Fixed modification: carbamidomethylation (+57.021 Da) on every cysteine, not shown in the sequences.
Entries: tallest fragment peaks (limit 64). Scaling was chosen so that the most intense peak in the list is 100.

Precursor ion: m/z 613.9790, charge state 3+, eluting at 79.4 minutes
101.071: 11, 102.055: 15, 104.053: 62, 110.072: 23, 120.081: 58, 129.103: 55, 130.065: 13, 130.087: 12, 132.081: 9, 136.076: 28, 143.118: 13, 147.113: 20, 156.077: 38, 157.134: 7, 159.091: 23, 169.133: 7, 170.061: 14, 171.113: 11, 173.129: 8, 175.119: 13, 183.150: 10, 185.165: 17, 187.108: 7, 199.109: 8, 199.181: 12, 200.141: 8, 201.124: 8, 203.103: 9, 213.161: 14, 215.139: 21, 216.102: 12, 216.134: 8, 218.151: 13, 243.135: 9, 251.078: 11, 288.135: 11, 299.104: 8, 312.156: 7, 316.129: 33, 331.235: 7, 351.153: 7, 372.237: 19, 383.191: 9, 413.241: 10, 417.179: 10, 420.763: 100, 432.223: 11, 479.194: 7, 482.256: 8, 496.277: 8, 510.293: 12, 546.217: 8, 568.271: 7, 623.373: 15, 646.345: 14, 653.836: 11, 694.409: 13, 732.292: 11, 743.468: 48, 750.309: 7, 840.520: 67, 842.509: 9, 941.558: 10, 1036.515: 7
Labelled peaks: 102.055 = imm. E | 104.053 = imm. M | 129.103 = y1-H2O | 130.087 = y1-NH3 | 136.076 = imm. Y | 147.113 = y1 | 159.091 = imm. W | 171.113 = internal TP-CO | 199.109 = internal TP | 200.141 = y2-H2O | 201.124 = y2-NH3 | 203.103 = internal TT | 215.139 = internal TI | 218.151 = y2 | 288.135 = a2 | 316.129 = b2 | 331.235 = y3 | 372.237 = y7++ | 413.241 = internal PTTI | 420.763 = y8++ | 479.194 = b3 | 510.293 = internal PPTTI | 743.468 = y7 | 750.309 = b6-H2O | 840.520 = y8
Proposed sequence: WEYSTTMTPPTTIIAK
Chance of being right: 99%
Modified residues: none | Elemental formula: C84H130N18O26S | Calculated monoisotopic mass: 1838.9124 Da | Matched intensity: 56% | Bond coverage: 7 of 15 | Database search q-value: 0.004 | Cleavage: one end was not made by the enzyme | Residues whose order the peaks leave open: W1-E2, S4-T8, P10-I13

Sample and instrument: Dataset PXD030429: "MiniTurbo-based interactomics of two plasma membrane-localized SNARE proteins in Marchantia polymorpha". Sample from Marchantia polymorpha. Streptavidin or Myc-Trap pulldown, on-bead trypsin digestion, stage-tip desalting; nanoLC C18 (EASY-nLC) coupled to Q Exactive (Plus), DDA Top10/Top15 HCD. Peptides were generated by digestion with trypsin. Instrument: Q Exactive, HCD.